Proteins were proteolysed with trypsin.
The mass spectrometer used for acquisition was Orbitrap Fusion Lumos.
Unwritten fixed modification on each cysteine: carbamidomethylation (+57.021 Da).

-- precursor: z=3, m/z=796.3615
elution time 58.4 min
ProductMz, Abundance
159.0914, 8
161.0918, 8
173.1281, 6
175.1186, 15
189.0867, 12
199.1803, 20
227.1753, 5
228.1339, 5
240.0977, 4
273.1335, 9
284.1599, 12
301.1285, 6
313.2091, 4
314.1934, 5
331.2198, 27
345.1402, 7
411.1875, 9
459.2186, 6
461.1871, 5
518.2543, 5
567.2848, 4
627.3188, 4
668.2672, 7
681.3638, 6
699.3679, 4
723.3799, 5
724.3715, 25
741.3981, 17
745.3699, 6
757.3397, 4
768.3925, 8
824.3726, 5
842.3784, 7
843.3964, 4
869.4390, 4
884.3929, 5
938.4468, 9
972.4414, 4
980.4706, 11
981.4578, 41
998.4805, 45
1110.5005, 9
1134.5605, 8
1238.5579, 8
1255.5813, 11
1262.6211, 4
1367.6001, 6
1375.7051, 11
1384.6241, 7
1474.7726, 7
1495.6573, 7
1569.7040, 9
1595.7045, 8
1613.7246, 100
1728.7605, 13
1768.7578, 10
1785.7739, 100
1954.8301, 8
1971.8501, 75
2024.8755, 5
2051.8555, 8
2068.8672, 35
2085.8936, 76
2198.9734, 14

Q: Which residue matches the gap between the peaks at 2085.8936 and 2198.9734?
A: The difference is 113.0798, which corresponds to leucine or isoleucine (L/I), residue mass 113.0841.

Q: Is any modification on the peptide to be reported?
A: Nope.

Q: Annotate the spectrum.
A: 159.0914 imm. W, 161.0918 a2, 175.1186 y1, 189.0867 b2, 228.1339 internal IN, 273.1335 internal NW-28, 284.1599 b3-18, 301.1285 internal NW, 313.2091 y2-18, 314.1934 y2-17, 331.2198 y2, 345.1402 internal DTQ, 411.1875 internal PPTD, 567.2848 internal PPTDR, 627.3188 y5-17, 668.2672 internal PCPPTD, 723.3799 y6-18, 724.3715 y6-17, 741.3981 y6, 884.3929 y7-17, 980.4706 y8-18, 981.4578 y8-17, 998.4805 y8, 1110.5005 y9-17, 1238.5579 y10-17, 1255.5813 y10, 1367.6001 y11-17, 1384.6241 y11, 1495.6573 y12-17, 1595.7045 y13-18, 1613.7246 y13, 1728.7605 y14, 1768.7578 y15-17, 1785.7739 y15, 1954.8301 y16-17, 1971.8501 y16, 2068.8672 y17-17, 2085.8936 y17, 2198.9734 y18

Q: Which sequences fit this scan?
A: TSINWGDTQEQEPCPPTDRR
Confidence: 99%
Likely co-fragmented peptide: IITETQDIVLQHQTHINEQK (3+, m/z 796.76): 227.1753 b2, 518.2543 y4, 768.3925 y6, 869.4390 y7, 1134.5605 y9, 1262.6211 y10, 1375.7051 y11, 1474.7726 y12